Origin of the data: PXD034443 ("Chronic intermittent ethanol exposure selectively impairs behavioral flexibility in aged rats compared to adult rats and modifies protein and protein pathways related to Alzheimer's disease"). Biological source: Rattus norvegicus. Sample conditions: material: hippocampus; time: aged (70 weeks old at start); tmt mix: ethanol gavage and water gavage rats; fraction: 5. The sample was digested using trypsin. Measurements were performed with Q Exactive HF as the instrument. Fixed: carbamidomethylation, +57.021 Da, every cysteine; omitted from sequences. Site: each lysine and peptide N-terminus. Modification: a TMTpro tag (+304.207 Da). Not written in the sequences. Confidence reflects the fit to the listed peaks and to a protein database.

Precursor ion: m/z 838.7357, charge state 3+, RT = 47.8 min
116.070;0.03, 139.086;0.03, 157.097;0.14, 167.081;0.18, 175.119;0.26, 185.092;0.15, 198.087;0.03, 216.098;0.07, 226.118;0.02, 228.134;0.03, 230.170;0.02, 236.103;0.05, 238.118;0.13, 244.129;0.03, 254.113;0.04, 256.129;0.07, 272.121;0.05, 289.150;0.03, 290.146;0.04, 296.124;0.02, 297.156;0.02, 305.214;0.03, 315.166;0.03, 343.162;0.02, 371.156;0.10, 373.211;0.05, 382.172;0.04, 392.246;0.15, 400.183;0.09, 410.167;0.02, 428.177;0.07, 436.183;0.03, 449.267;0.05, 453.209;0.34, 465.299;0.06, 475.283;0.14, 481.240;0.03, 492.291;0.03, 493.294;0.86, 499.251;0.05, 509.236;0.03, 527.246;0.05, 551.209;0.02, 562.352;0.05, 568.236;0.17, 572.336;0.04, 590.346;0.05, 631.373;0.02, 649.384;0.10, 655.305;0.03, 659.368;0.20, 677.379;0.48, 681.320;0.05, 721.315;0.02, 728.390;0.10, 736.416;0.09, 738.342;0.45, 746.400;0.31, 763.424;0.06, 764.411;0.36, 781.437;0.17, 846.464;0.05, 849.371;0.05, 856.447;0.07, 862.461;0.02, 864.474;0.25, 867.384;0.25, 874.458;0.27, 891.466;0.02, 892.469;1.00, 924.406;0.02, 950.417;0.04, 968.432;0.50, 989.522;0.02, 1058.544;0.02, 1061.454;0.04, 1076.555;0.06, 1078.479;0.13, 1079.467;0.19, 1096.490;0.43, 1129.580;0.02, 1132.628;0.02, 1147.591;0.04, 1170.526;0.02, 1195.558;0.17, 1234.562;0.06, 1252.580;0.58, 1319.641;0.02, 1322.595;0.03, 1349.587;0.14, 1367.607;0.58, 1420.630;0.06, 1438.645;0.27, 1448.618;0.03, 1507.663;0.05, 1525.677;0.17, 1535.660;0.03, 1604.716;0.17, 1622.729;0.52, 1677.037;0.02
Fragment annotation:
| m/z | ion |
|---|---|
| 175.12 | y1 |
| 290.15 | y2 |
| 453.21 | y3 |
| 568.24 | y4 |
| 681.32 | y5 |
| 738.34 | y6 |
| 867.38 | y7 |
| 968.43 | y8 |
| 1096.49 | y9 |
| 1195.56 | y10 |
| 1252.58 | y11 |
| 1367.61 | y12 |
| 1438.65 | y13 |
| 1525.68 | y14 |
| 1622.73 | y15 |
| 392.25 | b1 |
| 493.29 | b2 |
| 590.35 | b3 |
| 677.38 | b4 |
| 764.41 | b5 |
| 892.47 | b6 |
| 989.52 | b7 |
| 1076.56 | b8 |
| 1147.59 | b9 |
| 1319.64 | b11 |
| 436.18 | y3-NH3 |
| 551.21 | y4-NH3 |
| 721.32 | y6-NH3 |
| 849.37 | y7-H2O |
| 950.42 | y8-H2O |
| 1078.48 | y9-H2O |
| 1079.47 | y9-NH3 |
| 1234.56 | y11-H2O |
| 1349.59 | y12-H2O |
| 1420.63 | y13-H2O |
| 1507.66 | y14-H2O |
| 1604.72 | y15-H2O |
| 475.28 | b2-H2O |
| 572.34 | b3-H2O |
| 659.37 | b4-H2O |
| 746.40 | b5-H2O |
| 874.46 | b6-H2O |
| 1058.54 | b8-H2O |
| 1129.58 | b9-H2O |
| 465.30 | a2 |
| 562.35 | a3 |
| 649.38 | a4 |
| 736.42 | a5 |
| 864.47 | a6 |
| 157.10 | int GV |
| 167.08 | int PS-H2O |
| 185.09 | int PS |
| 198.09 | int SQ-H2O |
| 216.10 | int SQ |
| 226.12 | int QP |
| 228.13 | int VQ |
| 238.12 | int PSA-H2O |
| 256.13 | int PSA |
| 343.16 | int AN[+0.9840]GV |
| 371.16 | int PSAN[+0.9840] |
| 400.18 | int PSSQ |
| 428.18 | int PSAN[+0.9840]G |
| 527.25 | int PSAN[+0.9840]GV |
| 305.21 | whole tag |
Top hit: STPSSQPSAN[+0.9840]GVQTEGLDYDR
Confidence: firm
Molecular formula: C98[13C]7H165N27[15N]2O42
Explained intensity: 89%
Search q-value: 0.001
Protein: ENAH, actin regulator (Enah, A0A8I6GMP8)
Location: 753-773
Species: Rattus norvegicus
Precursor neutral mass: 2513.185 Da
Order taken from the database: none